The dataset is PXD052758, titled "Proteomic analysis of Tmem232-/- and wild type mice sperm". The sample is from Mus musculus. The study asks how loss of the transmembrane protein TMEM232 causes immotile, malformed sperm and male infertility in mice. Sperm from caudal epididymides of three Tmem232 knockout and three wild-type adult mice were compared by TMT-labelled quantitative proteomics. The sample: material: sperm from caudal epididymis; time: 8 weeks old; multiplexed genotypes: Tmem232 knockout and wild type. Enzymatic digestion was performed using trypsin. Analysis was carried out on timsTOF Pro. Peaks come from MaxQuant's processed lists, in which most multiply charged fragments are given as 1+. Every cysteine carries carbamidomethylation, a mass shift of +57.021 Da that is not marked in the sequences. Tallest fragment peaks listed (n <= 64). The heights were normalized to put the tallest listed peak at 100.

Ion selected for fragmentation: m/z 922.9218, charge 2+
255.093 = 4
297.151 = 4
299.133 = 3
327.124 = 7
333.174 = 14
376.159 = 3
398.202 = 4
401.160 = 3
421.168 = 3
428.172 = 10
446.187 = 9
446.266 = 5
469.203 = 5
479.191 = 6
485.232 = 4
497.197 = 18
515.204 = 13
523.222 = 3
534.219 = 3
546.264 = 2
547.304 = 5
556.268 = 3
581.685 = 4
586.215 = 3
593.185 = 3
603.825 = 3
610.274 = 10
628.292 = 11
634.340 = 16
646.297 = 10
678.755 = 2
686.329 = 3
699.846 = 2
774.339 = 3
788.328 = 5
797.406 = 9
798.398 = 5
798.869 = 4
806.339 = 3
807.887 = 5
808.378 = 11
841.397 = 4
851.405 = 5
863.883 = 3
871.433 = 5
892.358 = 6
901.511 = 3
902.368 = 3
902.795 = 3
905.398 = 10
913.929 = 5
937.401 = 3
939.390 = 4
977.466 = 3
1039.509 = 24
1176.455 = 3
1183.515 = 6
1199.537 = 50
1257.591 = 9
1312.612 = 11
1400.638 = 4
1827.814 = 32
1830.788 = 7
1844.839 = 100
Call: ETNTSICNQYSTIADK
Assignment confidence: confident, 99%
Could also be: none close
Chemical formula: C75H121N21O31S | Monoisotopic mass: 1843.8258 Da | Precursor error: +1.8 ppm | Stretches of unproven order: E1-T2, N3-T4, N8-Q9, A14-K16
Identified fragments: 327.124 is b3-H2O, 333.174 is y3, 428.172 is b4-H2O, 446.187 is b4, 446.266 is y4, 515.204 is b5-H2O, 547.304 is y5, 628.292 is b6-H2O, 634.340 is y6, 646.297 is b6, 788.328 is b7-H2O, 797.406 is y7, 798.869 is y14-H2O 2+, 806.339 is b7, 807.887 is y14 2+, 902.368 is b8-H2O, 913.929 is precursor-H2O 2+, 1039.509 is y9, 1199.537 is y10, 1312.612 is y11, 1844.839 is precursor